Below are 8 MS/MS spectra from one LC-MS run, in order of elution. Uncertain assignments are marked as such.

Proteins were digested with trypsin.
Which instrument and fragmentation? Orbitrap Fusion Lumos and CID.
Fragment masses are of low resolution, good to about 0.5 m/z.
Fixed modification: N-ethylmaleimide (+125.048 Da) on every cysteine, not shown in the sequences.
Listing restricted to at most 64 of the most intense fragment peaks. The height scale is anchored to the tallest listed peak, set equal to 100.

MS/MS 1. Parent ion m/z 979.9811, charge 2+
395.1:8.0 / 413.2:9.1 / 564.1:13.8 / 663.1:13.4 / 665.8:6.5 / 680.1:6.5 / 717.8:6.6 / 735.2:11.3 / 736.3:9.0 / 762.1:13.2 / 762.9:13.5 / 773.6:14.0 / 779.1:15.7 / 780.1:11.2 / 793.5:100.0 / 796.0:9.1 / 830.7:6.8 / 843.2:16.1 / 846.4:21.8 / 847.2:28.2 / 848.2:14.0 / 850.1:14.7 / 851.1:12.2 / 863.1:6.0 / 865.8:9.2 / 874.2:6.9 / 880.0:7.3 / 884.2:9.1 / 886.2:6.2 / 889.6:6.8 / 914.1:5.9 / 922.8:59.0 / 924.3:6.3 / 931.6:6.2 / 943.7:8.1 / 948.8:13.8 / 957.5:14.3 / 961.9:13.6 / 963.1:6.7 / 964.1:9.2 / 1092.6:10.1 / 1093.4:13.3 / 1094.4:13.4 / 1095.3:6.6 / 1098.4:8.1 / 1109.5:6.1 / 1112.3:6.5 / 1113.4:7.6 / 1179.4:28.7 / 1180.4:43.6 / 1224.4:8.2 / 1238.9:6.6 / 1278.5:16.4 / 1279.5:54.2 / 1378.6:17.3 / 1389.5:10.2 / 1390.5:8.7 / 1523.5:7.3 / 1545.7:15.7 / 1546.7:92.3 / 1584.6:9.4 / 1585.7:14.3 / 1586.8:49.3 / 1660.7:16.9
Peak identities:
- 922.8: y18²⁺
- 1179.4: y11
- 1278.5: y12
- 1545.7: y15
- 773.6: y15²⁺
- 564.1: b6-NH3
- 663.1: b7-NH3
- 735.2: y7
- 413.2: b4
- 395.1: b4-H2O
- 680.1: b7
Leading candidate: NPSNPAVVSEIDGEITMGK picked at isotope +1
Match probability: 99%
Molecular formula: C82H136N22O31S

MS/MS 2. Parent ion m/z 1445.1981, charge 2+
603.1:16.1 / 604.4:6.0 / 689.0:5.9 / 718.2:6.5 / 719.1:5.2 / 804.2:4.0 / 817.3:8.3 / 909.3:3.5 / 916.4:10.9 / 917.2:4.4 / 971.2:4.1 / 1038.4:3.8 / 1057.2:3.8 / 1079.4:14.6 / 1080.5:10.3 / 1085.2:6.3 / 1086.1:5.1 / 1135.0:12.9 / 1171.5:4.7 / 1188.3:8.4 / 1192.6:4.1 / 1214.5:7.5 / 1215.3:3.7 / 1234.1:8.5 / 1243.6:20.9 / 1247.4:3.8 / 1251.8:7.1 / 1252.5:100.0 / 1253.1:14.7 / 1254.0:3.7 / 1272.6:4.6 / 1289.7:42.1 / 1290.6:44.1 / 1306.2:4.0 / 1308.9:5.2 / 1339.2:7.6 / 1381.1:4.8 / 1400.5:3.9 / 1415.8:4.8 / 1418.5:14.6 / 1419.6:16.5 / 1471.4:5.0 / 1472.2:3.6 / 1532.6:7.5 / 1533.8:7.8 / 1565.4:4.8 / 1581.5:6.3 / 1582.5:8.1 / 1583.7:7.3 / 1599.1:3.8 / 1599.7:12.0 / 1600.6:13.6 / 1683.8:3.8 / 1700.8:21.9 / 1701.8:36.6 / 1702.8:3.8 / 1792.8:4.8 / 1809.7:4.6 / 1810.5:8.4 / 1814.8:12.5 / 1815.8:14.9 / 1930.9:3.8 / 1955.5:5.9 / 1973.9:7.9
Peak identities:
- 1252.5: y24²⁺
- 1289.7: y12
- 1701.8: y16
- 1243.6: y24-H2O²⁺
- 603.1: y6
- 1418.5: y13
- 1079.4: y10
- 1600.6: b17
- 916.4: y9
- 1080.5: y10 iso1
- 1188.3: b13
- 1810.5: b19
- 817.3: y8
- 1582.5: b17-H2O
- 1973.9: b20
- 1533.8: y14
- 718.2: y7
- 1308.9: y25²⁺
- 1471.4: b16
- 1381.1: y27²⁺
- 1792.8: b19-H2O
- 1171.5: b13-NH3
- 1272.6: y12-NH3
- 917.2: y9 iso1
- 1192.6: y11
- 1400.5: y13-H2O
- 1057.2: b12-NH3
- 1683.8: y16-H2O
- 1702.8: y16 iso1
- 1930.9: y18
Leading candidate: GAGSIPSSSQSDNPAN[Deamidated]EPIYVVDGAITNK
Match probability: 80%
Other contenders: GAGSIPSSSQSDN[Deamidated]PANEPIYVVDGAITNK, probability 5%

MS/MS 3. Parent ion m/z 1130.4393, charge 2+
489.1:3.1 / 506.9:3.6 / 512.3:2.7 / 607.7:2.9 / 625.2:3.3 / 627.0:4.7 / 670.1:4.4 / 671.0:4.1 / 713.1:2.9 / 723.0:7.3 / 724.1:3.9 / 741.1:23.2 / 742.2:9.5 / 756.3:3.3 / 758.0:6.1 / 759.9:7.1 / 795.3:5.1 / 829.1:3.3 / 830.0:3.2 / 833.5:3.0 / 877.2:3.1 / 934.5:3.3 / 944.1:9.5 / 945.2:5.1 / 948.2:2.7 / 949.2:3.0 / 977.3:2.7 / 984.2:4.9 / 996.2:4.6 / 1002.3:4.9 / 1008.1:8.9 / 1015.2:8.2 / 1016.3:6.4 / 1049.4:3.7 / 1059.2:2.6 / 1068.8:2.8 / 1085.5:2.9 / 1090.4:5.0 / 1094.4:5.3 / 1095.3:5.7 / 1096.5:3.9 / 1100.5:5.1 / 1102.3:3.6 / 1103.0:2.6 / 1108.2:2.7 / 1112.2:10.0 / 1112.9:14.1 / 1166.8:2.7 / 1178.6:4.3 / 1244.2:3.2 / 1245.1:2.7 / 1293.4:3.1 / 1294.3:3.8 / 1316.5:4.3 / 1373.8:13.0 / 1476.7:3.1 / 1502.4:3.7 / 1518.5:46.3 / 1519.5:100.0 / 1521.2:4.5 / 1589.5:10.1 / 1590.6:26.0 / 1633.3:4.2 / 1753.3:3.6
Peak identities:
- 1518.5: y13
- 741.1: b6
- 1589.5: y14
- 944.1: y8
- 742.2: b6 iso1
- 1008.1: y17²⁺
- 1015.2: y9
- 723.0: b6-H2O
- 1016.3: y9 iso1
- 758.0: y6
- 795.3: y14²⁺
- 945.2: y8 iso1
- 627.0: y5
- 670.1: b5
- 506.9: b4
- 829.1: y7
- 1244.2: b10
- 1293.4: y11
- 489.1: b4-H2O
- 949.2: b8-NH3
- 713.1: a6
- 948.2: b8-H2O
- 1245.1: b10 iso1
Leading candidate: DEFDYAPQDYADAMDSYDK picked at isotope +1
Match probability: 98%
Molecular formula: C98H131N21O39S

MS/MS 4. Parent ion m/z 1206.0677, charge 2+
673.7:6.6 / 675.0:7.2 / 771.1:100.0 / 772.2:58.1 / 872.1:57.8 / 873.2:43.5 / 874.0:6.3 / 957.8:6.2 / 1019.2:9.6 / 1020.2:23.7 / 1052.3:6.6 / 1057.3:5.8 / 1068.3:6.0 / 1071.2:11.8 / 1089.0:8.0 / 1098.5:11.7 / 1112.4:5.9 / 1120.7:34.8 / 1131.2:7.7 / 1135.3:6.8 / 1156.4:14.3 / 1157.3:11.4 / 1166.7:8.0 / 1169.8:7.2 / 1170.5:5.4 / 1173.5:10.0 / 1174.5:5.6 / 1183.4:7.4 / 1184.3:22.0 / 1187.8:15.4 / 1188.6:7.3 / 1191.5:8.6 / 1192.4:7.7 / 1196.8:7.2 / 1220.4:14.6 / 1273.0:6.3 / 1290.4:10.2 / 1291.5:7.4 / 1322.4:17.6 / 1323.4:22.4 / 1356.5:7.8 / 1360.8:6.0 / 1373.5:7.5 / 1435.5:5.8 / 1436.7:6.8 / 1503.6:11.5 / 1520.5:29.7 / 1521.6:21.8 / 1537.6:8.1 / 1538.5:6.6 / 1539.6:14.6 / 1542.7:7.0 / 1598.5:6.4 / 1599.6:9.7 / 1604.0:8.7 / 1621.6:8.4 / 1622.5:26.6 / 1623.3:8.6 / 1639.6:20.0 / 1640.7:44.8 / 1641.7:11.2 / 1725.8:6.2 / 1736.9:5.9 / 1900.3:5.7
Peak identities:
- 771.1: y7
- 772.2: y7 iso1
- 872.1: y8
- 1120.7: y10
- 1520.5: b15-H2O
- 1521.6: b15-H2O iso1
- 1639.6: b16
- 1322.4: y12
- 1290.4: b13
- 1173.5: y11-H2O
- 1019.2: y9
- 1191.5: y11
- 1621.6: b16-H2O
- 1192.4: y11 iso1
- 1373.5: b14-H2O
- 1291.5: b13 iso1
- 1169.8: y22²⁺
- 1435.5: y13
Leading candidate: AADTEVSEATLMATFTPGQDAQR picked at isotope +1
Match probability: 90%
Molecular formula: C100H160N28O39S

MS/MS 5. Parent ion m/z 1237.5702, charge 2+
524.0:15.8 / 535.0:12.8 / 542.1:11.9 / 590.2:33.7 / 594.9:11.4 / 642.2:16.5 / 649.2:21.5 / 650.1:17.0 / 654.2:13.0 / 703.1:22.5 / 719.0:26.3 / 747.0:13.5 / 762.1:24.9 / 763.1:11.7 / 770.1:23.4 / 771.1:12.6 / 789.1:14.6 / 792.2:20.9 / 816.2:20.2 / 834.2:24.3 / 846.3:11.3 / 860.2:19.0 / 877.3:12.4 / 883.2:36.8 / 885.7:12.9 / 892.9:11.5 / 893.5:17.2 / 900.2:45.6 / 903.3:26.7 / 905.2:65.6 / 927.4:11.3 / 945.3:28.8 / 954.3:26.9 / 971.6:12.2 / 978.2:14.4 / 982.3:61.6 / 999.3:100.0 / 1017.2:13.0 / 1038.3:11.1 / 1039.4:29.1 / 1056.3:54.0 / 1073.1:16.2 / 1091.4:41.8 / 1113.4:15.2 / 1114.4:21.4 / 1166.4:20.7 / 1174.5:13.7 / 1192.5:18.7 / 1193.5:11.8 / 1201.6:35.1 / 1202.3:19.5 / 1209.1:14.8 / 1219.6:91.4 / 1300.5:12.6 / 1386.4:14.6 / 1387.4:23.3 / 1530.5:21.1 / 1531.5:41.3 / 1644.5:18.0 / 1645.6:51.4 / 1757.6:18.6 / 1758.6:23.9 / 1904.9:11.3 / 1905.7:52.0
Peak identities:
- 982.3: b10-H2O
- 1056.3: y8
- 1039.4: y8-NH3
- 762.1: y6
- 1758.6: y16 iso1
- 649.2: y5
- 1530.5: y14
- 1757.6: y16
- 1644.5: y15
- 893.5: y7
- 1113.4: y9
- 1386.4: y12
- 1174.5: b12
- 763.1: y6 iso1
- 1904.9: y17
- 1038.3: y8-H2O
Leading candidate: NGLQGVFINGSSGEGYMLTEDER picked at isotope +1
Match probability: 95%
Molecular formula: C104H161N29O39S

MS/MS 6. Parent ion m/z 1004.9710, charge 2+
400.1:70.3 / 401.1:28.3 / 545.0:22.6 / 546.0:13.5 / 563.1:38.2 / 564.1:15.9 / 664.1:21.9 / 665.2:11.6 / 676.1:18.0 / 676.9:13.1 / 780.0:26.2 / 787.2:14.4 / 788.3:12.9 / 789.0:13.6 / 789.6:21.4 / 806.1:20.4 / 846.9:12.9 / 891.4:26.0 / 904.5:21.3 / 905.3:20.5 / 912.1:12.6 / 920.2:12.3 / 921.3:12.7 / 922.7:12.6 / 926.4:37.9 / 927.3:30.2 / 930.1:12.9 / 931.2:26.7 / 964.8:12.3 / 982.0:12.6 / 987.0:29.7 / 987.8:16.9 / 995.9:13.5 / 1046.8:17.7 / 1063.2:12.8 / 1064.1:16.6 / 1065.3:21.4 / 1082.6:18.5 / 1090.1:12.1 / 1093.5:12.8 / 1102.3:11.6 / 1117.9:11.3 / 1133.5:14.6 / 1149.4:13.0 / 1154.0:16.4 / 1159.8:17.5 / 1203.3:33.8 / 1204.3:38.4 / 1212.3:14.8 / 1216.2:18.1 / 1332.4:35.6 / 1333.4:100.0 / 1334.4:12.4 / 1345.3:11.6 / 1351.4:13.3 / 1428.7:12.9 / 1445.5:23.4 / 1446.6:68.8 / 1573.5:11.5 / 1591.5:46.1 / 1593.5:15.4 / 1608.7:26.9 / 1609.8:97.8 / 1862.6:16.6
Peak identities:
- 1609.8: b13
- 400.1: y4
- 1446.6: b12
- 1591.5: b13-H2O or y13-NH3
- 563.1: y5
- 926.4: y8
- 1332.4: y11
- 1203.3: y10
- 1608.7: y13
- 1445.5: y12
- 664.1: y6
- 1065.3: b9-H2O
- 806.1: b7
- 1862.6: b16
- 1212.3: b10-H2O
- 789.0: b7-NH3
- 995.9: precursor-H2O²⁺
- 920.2: b8
- 665.2: y6 iso1
- 1345.3: b11
Leading candidate: EAAQ[Deamidated]YIENYFDTYPGVK
Match probability: 70%
Other contenders: EAAQYIENYFDTYPGVK picked at isotope +1, probability 15%
Deamidation and a 13C precursor both add about 1 Da.

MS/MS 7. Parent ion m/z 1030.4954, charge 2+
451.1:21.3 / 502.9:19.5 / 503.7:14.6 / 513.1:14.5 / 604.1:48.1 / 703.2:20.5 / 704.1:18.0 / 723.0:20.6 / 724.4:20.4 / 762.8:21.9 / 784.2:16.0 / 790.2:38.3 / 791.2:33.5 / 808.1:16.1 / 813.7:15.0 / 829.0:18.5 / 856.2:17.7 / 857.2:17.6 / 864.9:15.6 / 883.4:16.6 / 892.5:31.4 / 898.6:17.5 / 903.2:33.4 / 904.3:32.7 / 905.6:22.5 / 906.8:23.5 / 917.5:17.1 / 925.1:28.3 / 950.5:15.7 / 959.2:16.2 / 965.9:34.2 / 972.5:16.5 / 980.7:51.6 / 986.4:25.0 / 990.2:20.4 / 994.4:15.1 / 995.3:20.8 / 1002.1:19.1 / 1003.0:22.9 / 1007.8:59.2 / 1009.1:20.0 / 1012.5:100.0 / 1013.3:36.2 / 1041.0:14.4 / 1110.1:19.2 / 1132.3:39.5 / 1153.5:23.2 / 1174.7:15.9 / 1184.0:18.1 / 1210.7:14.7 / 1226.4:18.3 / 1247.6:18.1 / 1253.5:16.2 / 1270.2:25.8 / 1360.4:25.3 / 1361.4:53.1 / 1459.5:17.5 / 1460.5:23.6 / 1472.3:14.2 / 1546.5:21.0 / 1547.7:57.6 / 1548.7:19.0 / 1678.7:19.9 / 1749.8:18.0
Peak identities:
- 1547.7: y14
- 1361.4: y12
- 980.7: y18²⁺
- 604.1: y5
- 790.2: y7
- 903.2: y8
- 1460.5: y13
- 703.2: y6
- 1678.7: y15
- 1548.7: y14 iso1
- 513.1: b5
Leading candidate: VPNAMSVN[Deamidated]DEVLSVTACGK
Match probability: 60%
Other contenders: VPNAMSVNDEVLSVTACGK picked at isotope +1, probability 30%
Deamidation and a 13C precursor both add about 1 Da.

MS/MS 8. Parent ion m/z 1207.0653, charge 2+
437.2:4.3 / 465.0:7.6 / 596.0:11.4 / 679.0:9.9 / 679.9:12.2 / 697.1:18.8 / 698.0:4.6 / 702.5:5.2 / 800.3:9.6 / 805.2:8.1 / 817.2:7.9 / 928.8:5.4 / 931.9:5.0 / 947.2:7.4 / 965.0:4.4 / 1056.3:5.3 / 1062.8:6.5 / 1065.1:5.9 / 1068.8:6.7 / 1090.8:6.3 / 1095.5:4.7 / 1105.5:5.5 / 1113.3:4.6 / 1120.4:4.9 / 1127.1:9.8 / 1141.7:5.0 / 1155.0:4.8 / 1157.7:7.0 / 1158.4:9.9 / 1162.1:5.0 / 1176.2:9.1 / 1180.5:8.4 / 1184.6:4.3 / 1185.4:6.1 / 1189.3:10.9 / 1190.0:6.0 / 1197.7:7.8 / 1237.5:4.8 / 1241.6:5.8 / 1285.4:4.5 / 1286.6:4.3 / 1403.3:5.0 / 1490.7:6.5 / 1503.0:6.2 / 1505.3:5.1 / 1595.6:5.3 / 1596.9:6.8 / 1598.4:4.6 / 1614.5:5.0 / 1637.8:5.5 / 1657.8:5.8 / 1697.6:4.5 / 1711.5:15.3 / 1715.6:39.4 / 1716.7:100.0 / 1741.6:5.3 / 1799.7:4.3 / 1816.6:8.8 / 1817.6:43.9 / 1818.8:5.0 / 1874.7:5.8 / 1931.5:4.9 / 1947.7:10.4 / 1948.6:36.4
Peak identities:
- 1715.6: y13
- 697.1: b6
- 596.0: b5
- 1947.7: y15
- 679.0: b6-H2O
- 1127.1: y8
- 800.3: y6-NH3
- 1816.6: y14
- 817.2: y6
- 465.0: b4
- 947.2: y7-NH3
- 1595.6: b13
- 698.0: b6 iso1
- 1285.4: b11
- 1697.6: y13-H2O
- 1286.6: b11 iso1
- 437.2: a4
- 1799.7: y14-NH3
Leading candidate: HDVIMTPNTYLYFDYYQTK picked at isotope +1
Match probability: 75%
Other contenders: HDVIMTPN[Deamidated]TYLYFDYYQTK, probability 5%
Deamidation and a 13C precursor both add about 1 Da.